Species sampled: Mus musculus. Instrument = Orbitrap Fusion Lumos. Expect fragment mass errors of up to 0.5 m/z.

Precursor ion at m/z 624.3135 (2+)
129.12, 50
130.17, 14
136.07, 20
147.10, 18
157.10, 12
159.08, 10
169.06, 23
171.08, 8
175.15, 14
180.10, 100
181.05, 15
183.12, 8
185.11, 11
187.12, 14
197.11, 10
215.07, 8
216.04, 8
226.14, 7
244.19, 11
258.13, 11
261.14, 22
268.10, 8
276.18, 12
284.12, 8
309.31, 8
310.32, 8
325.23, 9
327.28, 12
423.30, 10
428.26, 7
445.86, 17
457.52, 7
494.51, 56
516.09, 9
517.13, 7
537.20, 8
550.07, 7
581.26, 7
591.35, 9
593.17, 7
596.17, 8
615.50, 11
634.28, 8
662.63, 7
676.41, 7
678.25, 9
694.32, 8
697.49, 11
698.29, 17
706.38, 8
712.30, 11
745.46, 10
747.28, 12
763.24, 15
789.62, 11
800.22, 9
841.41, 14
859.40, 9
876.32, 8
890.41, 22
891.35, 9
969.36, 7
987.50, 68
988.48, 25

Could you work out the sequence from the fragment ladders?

The precursor sits at m/z 624.3135 with charge 2+, so the neutral mass is 1246.612 Da.

Reading from the C-terminal end, the y series starts at water plus a proton (19.018):
y1 147.10: +128.08 = K/Q
y2 276.18: +129.08 = E
y ion 591.35: +315.17 = a gap consistent with E + W
y ion 678.25: +86.90 = S
y ion 890.41: +212.16 = a gap consistent with D + P, or L/I + V
y ion 987.50: +97.09 = P
From the end of the y ladder to the whole peptide (MH+): 260.12 = a gap consistent with E + M, or F + L/I, or L/I + M(+15.99), or P + Y

b fragments, read from the N-terminus, starting with one proton (1.007):
b2 261.14: +260.13 = a gap consistent with E + M, or F + L/I, or L/I + M(+15.99), or P + Y
b ion 859.40: +598.26 = a gap, left open
What remains between the final b ion and the whole peptide (MH+, less water)? 370.21 = a gap, left open

Across the two ladders, b 859.40 to the complement of y 591.35: 202.12 = a gap consistent with A + M, or C + V, or D + S, or T + T
Across the two ladders, b 859.40 to the complement of y 276.18: 113.05 = L/I

Combined: <260.13>P<212.16>S<202.12>LE(K/Q). These steps give only the mass of each gap. Any L could be I.

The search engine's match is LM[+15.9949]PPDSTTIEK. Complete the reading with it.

The gap of 260.13 is LM[+15.9949], calculated 260.119.
The gap of 212.16 is PD, calculated 212.080.
The gap of 202.12 is TT, calculated 202.095.
Its calculated mass is 1246.612 Da, and the precursor gives 1246.612.

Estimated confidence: secure
Peak annotations: y1-H2O at 129.12; y1 at 147.10; y2-H2O at 258.13; b2 at 261.14; y2 at 276.18; y8++ at 445.86; y9++ at 494.51; y5 at 591.35; precursor-H2O++ at 615.50; y6 at 678.25; b8-H2O at 841.41; b8 at 859.40; y8 at 890.41; y8 iso1 at 891.35; y9-H2O at 969.36; y9 at 987.50; y9 iso1 at 988.48